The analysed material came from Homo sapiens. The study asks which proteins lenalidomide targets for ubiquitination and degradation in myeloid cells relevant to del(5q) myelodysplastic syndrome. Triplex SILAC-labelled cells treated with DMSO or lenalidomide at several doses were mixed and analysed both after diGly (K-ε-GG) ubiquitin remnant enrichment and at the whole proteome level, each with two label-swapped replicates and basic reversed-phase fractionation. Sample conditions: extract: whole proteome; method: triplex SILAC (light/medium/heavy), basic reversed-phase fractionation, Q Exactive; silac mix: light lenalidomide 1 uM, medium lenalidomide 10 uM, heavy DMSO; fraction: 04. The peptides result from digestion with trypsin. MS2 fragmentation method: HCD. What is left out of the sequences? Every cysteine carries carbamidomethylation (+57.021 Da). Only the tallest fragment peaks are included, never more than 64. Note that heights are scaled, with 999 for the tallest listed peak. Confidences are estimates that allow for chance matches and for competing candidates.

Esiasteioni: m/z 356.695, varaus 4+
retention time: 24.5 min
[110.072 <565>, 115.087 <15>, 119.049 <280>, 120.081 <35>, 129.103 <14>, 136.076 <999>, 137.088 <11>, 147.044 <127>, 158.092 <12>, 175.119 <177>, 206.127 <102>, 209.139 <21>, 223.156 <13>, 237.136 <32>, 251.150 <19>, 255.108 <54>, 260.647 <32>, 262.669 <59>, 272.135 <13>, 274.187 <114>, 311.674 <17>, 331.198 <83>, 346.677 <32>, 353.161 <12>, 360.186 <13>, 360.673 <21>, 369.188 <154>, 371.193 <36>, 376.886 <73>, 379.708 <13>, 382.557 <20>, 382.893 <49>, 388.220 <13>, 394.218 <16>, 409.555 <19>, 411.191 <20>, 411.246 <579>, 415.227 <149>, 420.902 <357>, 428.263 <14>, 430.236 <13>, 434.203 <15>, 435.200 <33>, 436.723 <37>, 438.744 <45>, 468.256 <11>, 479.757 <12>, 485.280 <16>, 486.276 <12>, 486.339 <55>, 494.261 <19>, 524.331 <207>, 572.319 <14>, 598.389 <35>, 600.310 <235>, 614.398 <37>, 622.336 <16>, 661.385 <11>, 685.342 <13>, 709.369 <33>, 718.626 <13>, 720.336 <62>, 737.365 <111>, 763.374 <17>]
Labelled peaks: 110.072: Imm-H | 136.076: Imm-Y | 158.092: y1-NH3 | 175.119: y1 | 206.127: y3++ | 209.139: internal HV-CO | 223.156: internal HI-CO | 237.136: internal HV | 251.150: internal HI | 262.669: y4++ | 272.135: internal DR | 274.187: y2 | 331.198: y5++ | 379.708: y6-NH3++ | 382.557: y9+++ | 388.220: y6++ | 394.218: y3-NH3 | 411.246: y3 | 420.902: y10+++ | 435.200: b3 | 438.744: y7++ | 485.280: internal RITN | 486.276: y8-H2O++ | 524.331: y4 | 622.336: y10-NH3++ | 661.385: y5 | 763.374: b6
Possible identities:
1) YDRITNHIHVR, 0.99
Modified residues: none; Molecular formula: C62H98N22O17; Calculated monoisotopic mass: 1422.7480 Da; Share of listed intensity explained: 65%; Source protein: DNA replication licensing factor MCM2 (MCM2, P49736); Location: 274-284; Organism: Homo sapiens; Observed mass: 1422.751 Da; Order not shown by the fragments: none